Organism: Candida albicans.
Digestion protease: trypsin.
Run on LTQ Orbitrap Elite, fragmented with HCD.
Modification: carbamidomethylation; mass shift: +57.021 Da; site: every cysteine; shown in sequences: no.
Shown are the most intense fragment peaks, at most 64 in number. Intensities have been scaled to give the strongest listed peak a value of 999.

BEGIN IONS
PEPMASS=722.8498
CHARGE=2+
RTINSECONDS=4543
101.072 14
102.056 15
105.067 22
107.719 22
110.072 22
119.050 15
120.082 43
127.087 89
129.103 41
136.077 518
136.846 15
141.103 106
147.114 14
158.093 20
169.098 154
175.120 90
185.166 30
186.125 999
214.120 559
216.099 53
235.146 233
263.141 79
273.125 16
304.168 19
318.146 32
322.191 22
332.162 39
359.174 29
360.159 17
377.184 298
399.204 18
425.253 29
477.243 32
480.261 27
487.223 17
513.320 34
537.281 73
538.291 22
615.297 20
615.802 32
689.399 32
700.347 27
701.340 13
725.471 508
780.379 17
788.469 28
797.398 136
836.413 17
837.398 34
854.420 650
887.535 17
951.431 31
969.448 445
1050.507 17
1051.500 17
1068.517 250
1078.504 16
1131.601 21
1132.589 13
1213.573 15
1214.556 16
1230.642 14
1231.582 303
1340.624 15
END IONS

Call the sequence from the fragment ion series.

Precursor at m/z 722.8498 and 2+, hence neutral mass 1443.685 Da.

y-ion series, C-terminus onward, starting at 19.018 (water plus a proton):
y1 175.120: +156.102 = R
y2 322.191: +147.071 = F
y4 480.261: +158.070 = a gap, perhaps A + S, or G + T
y5 537.281: +57.020 = G
y6 700.347: +163.066 = Y
y7 797.398: +97.051 = P
y8 854.420: +57.022 = G
y9 969.448: +115.028 = D
y10 1068.517: +99.069 = V
y11 1231.582: +163.065 = Y
From the last y ion to the intact peptide (MH+): 213.11 = a gap, perhaps G + R, or N + V

The b-ion series, read from the N-terminus, with a start of 1.007 (one proton):
b2 214.120: +213.113 = a gap, perhaps G + R, or N + V
b3 377.184: +163.064 = Y

The steps fix {213.113}YVDGPYG{158.070}FR, where a mass stands for residues that they leave open.

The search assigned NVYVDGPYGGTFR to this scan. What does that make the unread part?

213.113 = NV (calculated 213.111)
158.070 = GT (calculated 158.069)
Total: 1443.678 Da calculated, 1443.685 Da from the precursor.

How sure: firm
Peak annotations: 120.08 (immonium F), 136.08 (immonium Y), 158.09 (y1-NH3), 175.12 (y1), 186.13 (a2), 214.12 (b2), 216.10 (internal GGT), 235.15 (internal VY-CO), 263.14 (internal VY), 318.15 (internal GPY), 322.19 (y2), 359.17 (b3-H2O), 360.16 (b3-NH3), 377.18 (b3), 399.20 (y7++), 480.26 (y4), 537.28 (y5), 700.35 (y6), 780.38 (y7-NH3), 797.40 (y7), 836.41 (y8-H2O), 837.40 (y8-NH3), 854.42 (y8), 951.43 (y9-H2O), 969.45 (y9), 1050.51 (y10-H2O), 1051.50 (y10-NH3), 1068.52 (y10), 1213.57 (y11-H2O), 1214.56 (y11-NH3), 1231.58 (y11)